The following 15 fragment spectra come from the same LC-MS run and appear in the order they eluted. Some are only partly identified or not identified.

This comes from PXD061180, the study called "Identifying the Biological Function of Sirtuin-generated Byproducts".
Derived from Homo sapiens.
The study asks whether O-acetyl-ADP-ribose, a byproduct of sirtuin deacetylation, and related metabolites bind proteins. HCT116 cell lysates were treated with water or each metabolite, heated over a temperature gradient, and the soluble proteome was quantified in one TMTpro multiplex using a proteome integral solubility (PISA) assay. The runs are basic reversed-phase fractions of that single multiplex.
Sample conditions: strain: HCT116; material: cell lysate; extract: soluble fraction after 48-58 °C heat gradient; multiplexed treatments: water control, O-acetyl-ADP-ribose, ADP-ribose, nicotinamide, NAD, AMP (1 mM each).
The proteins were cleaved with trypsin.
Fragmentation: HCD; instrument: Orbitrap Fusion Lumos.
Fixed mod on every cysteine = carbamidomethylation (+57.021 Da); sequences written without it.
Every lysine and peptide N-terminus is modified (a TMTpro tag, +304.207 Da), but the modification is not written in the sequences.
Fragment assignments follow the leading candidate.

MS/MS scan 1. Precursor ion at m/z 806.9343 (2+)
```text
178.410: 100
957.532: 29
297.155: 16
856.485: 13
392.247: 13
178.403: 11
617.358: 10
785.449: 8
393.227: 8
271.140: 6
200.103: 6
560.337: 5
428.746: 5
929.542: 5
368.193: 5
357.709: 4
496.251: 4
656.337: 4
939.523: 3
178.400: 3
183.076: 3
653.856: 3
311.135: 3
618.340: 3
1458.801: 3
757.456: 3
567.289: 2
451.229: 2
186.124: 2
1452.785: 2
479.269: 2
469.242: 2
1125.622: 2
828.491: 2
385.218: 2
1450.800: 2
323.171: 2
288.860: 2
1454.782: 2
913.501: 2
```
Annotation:
271.140	y3-H2O
297.155	int. PAQ
323.171	int. PAGP
368.193	int. PAQA
392.247	b1
496.251	int. PAQAQ
560.337	b3
567.289	int. PAQAQA
617.358	b4
656.337	y7
757.456	a6
785.449	b6
828.491	a7
856.485	b7
929.542	a8
939.523	b8-H2O
957.532	b8
1125.622	b10
1452.785	b13
Best hit: SPAGPAATPAQAQAA [0.99]
Chemical formula: C63[13C]7H114N18[15N]2O23; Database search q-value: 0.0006; Order taken from the database: P2-A3, P5-A6, P9-A10, Q11-Q13

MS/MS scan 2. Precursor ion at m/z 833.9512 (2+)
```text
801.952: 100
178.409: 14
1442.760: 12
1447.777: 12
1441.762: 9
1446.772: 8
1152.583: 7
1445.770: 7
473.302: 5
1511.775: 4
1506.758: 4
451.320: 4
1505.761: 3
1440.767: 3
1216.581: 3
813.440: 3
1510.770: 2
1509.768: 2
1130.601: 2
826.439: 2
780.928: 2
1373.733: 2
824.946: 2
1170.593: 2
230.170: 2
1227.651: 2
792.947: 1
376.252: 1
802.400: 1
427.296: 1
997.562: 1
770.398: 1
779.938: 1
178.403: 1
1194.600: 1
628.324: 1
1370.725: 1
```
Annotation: none
Best hit: no reliable match

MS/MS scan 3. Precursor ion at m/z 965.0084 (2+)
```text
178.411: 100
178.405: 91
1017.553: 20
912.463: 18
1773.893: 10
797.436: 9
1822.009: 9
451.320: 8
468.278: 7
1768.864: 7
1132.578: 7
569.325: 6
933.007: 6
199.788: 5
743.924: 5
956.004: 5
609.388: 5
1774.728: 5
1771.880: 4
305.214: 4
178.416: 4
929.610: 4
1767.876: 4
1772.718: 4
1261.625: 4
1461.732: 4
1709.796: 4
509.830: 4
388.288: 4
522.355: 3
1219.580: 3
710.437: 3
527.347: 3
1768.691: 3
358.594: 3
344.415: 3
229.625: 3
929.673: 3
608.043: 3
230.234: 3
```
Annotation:
305.214	cleaved tag
451.320	y1
468.278	b1
522.355	y2
569.325	b2
609.388	y3
710.437	y4
797.436	b4
912.463	b5
956.004	precursor-H2O(2+)
1017.553	y7
1132.578	y8
1219.580	b8
1261.625	y9
1461.732	y11
Best hit: YTVEN[Deamidated]GYSTSAK [0.99]
Chemical formula: C73[13C]14H135N15[15N]4O29; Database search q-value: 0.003; Order taken from the database: G6-S8

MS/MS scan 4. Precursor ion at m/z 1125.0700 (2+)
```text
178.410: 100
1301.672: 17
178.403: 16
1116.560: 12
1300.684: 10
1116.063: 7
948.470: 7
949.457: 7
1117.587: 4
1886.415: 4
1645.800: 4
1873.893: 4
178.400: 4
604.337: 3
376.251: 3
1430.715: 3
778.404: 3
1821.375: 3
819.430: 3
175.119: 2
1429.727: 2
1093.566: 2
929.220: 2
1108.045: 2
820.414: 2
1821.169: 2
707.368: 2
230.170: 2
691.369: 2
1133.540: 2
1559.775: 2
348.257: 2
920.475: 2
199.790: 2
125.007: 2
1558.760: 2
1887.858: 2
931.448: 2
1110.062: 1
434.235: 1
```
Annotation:
175.119	y1
348.257	a1
376.251	b1
434.235	y4
604.337	b3
691.369	b4
707.368	y7
778.404	y8
819.430	b5
920.475	a6
931.448	b6-NH3
948.470	b6
1116.063	precursor-H2O(2+)
1116.560	precursor-NH3(2+)
1117.587	y11
1301.672	y13
1430.715	y14
1558.760	y15
1559.775	y15 M+1
1645.800	y16
1873.893	y18
Best hit: ANNSQEPSPQ[Deamidated]LASSVASTR [0.55] or ANNSQ[Deamidated]EPSPQLASSVASTR [0.40]

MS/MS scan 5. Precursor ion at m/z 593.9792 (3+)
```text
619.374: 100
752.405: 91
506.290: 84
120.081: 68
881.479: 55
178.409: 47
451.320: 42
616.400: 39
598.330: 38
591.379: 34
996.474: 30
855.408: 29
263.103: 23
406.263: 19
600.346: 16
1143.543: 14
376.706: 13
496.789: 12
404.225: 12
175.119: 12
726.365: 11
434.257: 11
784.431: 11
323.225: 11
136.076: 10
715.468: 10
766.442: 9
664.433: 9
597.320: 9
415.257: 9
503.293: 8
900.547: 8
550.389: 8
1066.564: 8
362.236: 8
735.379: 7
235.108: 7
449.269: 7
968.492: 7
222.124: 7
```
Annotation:
120.081	F immonium
175.119	y1
235.108	int. FD-CO
263.103	int. FD
362.236	b1
376.706	y7-H2O(2+)
404.225	y3
449.269	b2
503.293	y4
506.290	b3
591.379	a4
600.346	y5
619.374	b4
752.405	y7-H2O
766.442	b5
996.474	y9-H2O
1143.543	y10-H2O
Best hit: GSGIFDEST[Dehydrated]PVQTR [0.45] or GSGIFDES[Dehydrated]TPVQTR [0.30] or GSGIFDE[Dehydrated]STPVQTR [0.10]

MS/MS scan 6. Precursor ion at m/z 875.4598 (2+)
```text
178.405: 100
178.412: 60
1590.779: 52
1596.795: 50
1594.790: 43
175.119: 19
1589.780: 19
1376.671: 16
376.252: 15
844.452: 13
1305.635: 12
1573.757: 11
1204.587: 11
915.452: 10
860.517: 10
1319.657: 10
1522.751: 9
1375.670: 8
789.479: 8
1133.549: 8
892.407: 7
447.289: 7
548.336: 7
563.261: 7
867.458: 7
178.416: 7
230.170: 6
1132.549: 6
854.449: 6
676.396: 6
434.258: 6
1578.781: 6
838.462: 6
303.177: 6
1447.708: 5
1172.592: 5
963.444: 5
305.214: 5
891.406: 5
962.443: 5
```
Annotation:
175.119	y1
305.214	cleaved tag
376.252	b1
447.289	b2
548.336	b3
563.261	y4
676.396	b5
789.479	b6
860.517	b7
Best hit: AATAGLAPTELCDR [0.90]
Chemical formula: C67[13C]7H125N19[15N]2O25S; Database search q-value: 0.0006; Order taken from the database: A4-G5, P8-E10, L11-D13

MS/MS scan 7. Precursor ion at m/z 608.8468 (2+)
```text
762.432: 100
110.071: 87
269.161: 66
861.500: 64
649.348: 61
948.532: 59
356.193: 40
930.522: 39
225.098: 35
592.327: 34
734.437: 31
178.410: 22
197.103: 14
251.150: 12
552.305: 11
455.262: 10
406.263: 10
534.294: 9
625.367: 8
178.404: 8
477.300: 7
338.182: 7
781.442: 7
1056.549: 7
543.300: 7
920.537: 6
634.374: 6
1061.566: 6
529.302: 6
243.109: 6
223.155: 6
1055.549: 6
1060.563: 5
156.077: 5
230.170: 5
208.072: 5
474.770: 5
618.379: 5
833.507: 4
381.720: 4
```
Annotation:
110.071	H immonium
197.103	int. SH-CO
225.098	int. SH
251.150	y2-H2O
269.161	y2
338.182	y3-H2O
356.193	y3
406.263	b1
455.262	y4
477.300	b2
534.294	b8-H2O(2+)
543.300	b8(2+)
592.327	b3
625.367	y6
649.348	b4
734.437	a5
762.432	b5
833.507	a6
861.500	b6
920.537	a7
930.522	b7-H2O
948.532	b7
Best hit: TADGIVSHL [0.99]
Chemical formula: C47[13C]7H90N12[15N]2O17; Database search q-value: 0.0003; Order taken from the database: none

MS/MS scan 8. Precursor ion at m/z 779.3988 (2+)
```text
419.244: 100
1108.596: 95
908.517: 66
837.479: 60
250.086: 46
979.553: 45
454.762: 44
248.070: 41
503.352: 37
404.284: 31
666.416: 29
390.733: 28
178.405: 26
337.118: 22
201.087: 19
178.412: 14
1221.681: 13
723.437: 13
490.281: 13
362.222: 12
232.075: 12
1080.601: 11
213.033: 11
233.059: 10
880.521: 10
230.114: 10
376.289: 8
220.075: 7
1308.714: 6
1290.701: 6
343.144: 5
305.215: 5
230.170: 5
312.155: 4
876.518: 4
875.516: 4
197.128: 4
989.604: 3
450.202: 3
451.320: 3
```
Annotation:
201.087	int. AE
220.075	int. SC-CO
232.075	y2-H2O
248.070	int. SC
250.086	y2
305.215	cleaved tag
337.118	y3
376.289	a1
404.284	b1
450.202	y4
503.352	b2
666.416	b3
723.437	b4
837.479	b6
880.521	a7
908.517	b7
979.553	b8
1080.601	a9
1108.596	b9
1221.681	b10
1290.701	b11-H2O
1308.714	b11
Best hit: VVYGGGAAEISCA [0.99]
Chemical formula: C61[13C]7H109N15[15N]2O22S; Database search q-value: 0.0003; Order taken from the database: C12-A13

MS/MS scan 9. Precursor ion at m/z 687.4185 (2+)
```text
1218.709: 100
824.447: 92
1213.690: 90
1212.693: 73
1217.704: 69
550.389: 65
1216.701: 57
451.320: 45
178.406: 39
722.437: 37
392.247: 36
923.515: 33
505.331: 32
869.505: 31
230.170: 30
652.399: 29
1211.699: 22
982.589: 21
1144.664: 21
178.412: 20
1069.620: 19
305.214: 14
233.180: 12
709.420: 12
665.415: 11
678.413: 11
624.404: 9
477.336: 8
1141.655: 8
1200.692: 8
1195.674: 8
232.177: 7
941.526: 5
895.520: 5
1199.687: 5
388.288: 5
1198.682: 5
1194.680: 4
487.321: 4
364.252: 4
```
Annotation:
305.214	cleaved tag
364.252	a1
392.247	b1
451.320	y1
477.336	a2
487.321	b2-H2O
505.331	b2
550.389	y2
624.404	a3
652.399	b3
665.415	y3
678.413	precursor-H2O(2+)
709.420	b4
722.437	y4
824.447	b5
869.505	y5
895.520	a6
923.515	b6
982.589	y6
Best hit: SLFGDVK [0.99]
Chemical formula: C51[13C]14H106N10[15N]4O17; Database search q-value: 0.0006; Order taken from the database: none

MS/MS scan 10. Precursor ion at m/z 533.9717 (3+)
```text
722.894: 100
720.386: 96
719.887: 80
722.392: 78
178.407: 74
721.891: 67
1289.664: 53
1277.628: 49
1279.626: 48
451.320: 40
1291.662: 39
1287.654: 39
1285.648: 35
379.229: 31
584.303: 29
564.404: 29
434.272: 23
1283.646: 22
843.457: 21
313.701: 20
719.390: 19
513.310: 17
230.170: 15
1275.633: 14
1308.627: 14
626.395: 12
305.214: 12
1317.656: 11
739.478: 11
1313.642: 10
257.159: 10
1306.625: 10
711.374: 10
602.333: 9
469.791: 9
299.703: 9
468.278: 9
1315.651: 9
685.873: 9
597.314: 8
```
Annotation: none
Best hit: not identified

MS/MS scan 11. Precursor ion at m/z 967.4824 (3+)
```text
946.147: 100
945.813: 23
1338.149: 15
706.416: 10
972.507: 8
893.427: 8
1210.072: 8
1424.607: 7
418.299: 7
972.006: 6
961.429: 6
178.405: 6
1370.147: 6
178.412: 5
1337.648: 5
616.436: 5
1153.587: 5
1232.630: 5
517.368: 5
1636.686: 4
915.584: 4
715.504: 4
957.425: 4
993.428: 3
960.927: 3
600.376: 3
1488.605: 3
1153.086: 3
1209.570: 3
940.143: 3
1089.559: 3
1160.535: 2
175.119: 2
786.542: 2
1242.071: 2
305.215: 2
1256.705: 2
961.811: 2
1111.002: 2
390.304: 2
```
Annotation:
175.119	y1
305.215	cleaved tag
390.304	a1
418.299	b1
517.368	b2
600.376	b8(2+)
616.436	b3
706.416	b10(2+)
715.504	b4
786.542	b5
893.427	y7-CH4SO
915.584	b6
945.813	precursor-CH4SO(3+)
946.147	precursor-CH4SO(3+) M+1
957.425	y7
972.006	b15(2+)
972.507	b15(2+) M+1
1153.086	b18(2+)
1153.587	b18(2+) M+1
1424.607	y12-CH4SO
1488.605	y12
1636.686	y14-CH4SO
Best hit: IVVVAEQRPDASEEDSFQWM[Oxidation]SR via the M+1 peak [0.95] or IVVVAEQRPDASEEDSFQW[Oxidation]MSR via the M+1 peak [0.05]
Chemical formula: C119[13C]7H196N32[15N]2O42S; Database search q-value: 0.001; Order taken from the database: Q7-R8, P9-D10, A11-D15, S16-Q18, W19-S21

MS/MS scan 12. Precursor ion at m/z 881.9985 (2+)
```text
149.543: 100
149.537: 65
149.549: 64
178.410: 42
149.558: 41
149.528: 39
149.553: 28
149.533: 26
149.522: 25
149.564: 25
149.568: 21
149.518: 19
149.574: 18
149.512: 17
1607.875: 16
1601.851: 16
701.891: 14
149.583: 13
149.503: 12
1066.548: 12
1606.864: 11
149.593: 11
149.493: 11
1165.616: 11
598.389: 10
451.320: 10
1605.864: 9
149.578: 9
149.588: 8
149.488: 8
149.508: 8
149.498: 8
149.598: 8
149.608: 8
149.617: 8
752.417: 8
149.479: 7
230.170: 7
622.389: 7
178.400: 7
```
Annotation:
451.320	y1
598.389	y2
622.389	b3
1066.548	b7
1165.616	b8
Best hit: GFINSENVFK [0.40] or other [0.60]

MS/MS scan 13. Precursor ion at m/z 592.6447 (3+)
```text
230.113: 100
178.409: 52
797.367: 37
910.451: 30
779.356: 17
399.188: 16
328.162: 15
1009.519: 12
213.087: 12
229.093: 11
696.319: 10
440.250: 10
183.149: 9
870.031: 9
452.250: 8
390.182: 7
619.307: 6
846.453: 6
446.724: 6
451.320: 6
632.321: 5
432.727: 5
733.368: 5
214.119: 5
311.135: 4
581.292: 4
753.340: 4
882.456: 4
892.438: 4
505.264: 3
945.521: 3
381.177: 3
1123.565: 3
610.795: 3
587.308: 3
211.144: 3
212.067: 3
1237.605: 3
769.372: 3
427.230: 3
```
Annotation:
183.149	int. PL-CO
211.144	int. PL
213.087	y2-NH3
214.119	int. VN
229.093	int. NN
230.113	y2
328.162	int. VNN
427.230	int. VNNV
440.250	y4
452.250	b1
581.292	b2
632.321	b3-CH4SO
696.319	b3
733.368	b4-CH4SO
769.372	a4
779.356	b4-H2O
797.367	b4
846.453	b5-CH4SO
882.456	a5
892.438	b5-H2O
910.451	b5
945.521	b6-CH4SO
1009.519	b6
1123.565	b7
1237.605	b8
Best hit: M[Oxidation]EDTLVNNVPLPN [0.99]
Chemical formula: C70[13C]7H127N17[15N]2O26S; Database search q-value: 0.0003; Order taken from the database: P10-L11, P12-N13

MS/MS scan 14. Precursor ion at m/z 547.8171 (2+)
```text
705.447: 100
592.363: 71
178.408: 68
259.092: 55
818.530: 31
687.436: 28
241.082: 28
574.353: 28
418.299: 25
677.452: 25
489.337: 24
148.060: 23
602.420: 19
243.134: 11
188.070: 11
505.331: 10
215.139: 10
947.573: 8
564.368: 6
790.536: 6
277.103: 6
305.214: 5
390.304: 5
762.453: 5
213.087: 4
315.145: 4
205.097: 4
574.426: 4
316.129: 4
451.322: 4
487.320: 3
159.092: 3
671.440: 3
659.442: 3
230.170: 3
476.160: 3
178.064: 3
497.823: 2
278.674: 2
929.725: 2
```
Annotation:
148.060	y1
215.139	int. LE-CO
243.134	int. LE
259.092	y2-H2O
277.103	y2
305.214	cleaved tag
390.304	a1
418.299	b1
487.320	b2-H2O
505.331	b2
564.368	a3
574.353	b3-H2O
592.363	b3
677.452	a4
687.436	b4-H2O
705.447	b4
790.536	a5
818.530	b5
947.573	b6
Best hit: ISSLLEE [0.90] or LSSILEE [0.10]
Chemical formula: C42[13C]7H84N8[15N]2O17; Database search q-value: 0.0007; Order taken from the database: none

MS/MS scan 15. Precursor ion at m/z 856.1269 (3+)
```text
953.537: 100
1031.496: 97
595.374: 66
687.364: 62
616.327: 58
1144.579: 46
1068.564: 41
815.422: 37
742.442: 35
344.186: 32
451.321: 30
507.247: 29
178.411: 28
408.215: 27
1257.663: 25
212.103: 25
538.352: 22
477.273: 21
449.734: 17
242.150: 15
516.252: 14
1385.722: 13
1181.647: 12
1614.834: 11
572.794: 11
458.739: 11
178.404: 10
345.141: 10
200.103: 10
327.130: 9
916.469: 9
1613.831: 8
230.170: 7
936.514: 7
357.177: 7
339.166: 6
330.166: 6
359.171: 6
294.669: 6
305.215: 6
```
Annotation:
200.103	int. AQ
212.103	int. PN
242.150	int. LQ
305.215	cleaved tag
327.130	int. DPN
330.166	int. TDL
345.141	int. QTD
357.177	int. QID
359.171	int. PNF
451.321	y1
477.273	y6(2+)
538.352	y2
595.374	y3
616.327	b3
687.364	b4
742.442	y4
815.422	b5
916.469	b6
936.514	y6-NH3
953.537	y6
1031.496	b7
1068.564	y7
1144.579	b8
1181.647	y8
1257.663	b9
1385.722	b10
1613.831	b12
1614.834	b12 M+1
Best hit: D[Dehydrated]DVAQTDLLQIDPNFGSK [0.45] or DD[Dehydrated]VAQTDLLQIDPNFGSK [0.45]